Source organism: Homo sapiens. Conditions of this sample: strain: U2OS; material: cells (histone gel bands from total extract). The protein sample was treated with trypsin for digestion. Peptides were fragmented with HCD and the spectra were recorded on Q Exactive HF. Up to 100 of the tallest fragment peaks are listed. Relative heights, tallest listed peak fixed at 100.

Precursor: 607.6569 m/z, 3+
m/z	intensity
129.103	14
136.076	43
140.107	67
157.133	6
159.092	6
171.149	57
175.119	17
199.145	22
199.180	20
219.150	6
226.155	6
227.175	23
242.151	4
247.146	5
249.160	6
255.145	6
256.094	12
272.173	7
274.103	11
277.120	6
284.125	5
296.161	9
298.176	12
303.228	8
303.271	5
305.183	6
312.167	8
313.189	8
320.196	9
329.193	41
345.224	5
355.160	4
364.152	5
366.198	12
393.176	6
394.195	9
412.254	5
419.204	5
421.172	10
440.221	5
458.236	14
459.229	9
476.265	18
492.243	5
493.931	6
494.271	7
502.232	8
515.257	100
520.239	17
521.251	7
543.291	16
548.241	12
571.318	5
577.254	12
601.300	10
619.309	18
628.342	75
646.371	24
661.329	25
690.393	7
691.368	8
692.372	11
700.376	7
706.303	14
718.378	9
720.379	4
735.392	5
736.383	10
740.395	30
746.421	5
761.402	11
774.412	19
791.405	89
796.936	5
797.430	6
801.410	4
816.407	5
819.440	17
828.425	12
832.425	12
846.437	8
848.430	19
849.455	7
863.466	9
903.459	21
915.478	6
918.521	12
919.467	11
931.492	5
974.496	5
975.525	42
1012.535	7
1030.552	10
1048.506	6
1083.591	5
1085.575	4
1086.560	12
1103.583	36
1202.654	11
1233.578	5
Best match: VVGSEFVQK[+56.0262]YLGEGPR - 0.90
Molecular formula: C83H129N21O25 | Mass error: +1.1 ppm | Cleavages seen: 11 of 15 | Protein's organism: Homo sapiens | Neutral mass: 1819.949 Da | Residues whose order the peaks leave open: G3-F6
Annotation: 136.076 Imm-Y, 171.149 a2, 175.119 y1, 199.145 b2, 219.150 internal-FV-CO, 247.146 internal-FV, 255.145 y2-NH3, 256.094 internal-GSE-H2O, 272.173 y2, 274.103 internal-GSE, 277.120 internal-EF, 284.125 internal-EGP, 312.167 y3-NH3, 313.189 internal-QK[+56.0262], 329.193 y3, 364.152 internal-SEF, 412.254 internal-VQK[+56.0262], 421.172 internal-GSEF, 440.221 y4-H2O, 458.236 y4, 515.257 y5, 543.291 y9-H2O²⁺, 601.300 b6-H2O, 619.309 b6, 628.342 y6, 718.378 b7, 791.405 y7, 828.425 b8-H2O, 846.437 b8, 975.525 y8, 1030.552 b9, 1085.575 y9-H2O, 1086.560 y9-NH3, 1103.583 y9, 1202.654 y10